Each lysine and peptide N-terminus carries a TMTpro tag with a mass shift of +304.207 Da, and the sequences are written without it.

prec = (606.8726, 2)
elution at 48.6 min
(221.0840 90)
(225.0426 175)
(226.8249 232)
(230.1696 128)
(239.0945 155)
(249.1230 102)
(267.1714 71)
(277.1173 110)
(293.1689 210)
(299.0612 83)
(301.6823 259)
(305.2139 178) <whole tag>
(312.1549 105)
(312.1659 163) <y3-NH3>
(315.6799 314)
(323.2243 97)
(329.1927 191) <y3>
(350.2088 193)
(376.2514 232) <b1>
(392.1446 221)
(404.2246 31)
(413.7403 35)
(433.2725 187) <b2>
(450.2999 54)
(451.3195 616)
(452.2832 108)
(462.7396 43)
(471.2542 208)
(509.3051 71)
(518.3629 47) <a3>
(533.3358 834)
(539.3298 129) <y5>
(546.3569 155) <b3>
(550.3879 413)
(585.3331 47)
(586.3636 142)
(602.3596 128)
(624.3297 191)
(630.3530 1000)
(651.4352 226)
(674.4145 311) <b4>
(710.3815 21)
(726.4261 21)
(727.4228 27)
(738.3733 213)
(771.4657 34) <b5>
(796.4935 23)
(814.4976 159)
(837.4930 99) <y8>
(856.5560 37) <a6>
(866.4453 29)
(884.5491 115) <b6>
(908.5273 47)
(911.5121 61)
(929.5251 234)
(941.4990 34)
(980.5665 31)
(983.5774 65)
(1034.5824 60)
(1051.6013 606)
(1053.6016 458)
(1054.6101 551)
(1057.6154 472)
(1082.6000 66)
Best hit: AGIQPIPGR
Match confidence: fairly confident, 90%
Could also be: n/a
Modified residues: only the fixed ones
Chemical formula: C48[13C]7H94N14[15N]2O14
Monoisotopic mass: 1211.7311 Da
Precursor error: -0.4 ppm
Matched intensity: 16%
Residues the ladder does not order: P7-R9

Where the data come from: The enzyme used for digestion was trypsin. Tandem mass spectra were obtained on Orbitrap Fusion Lumos.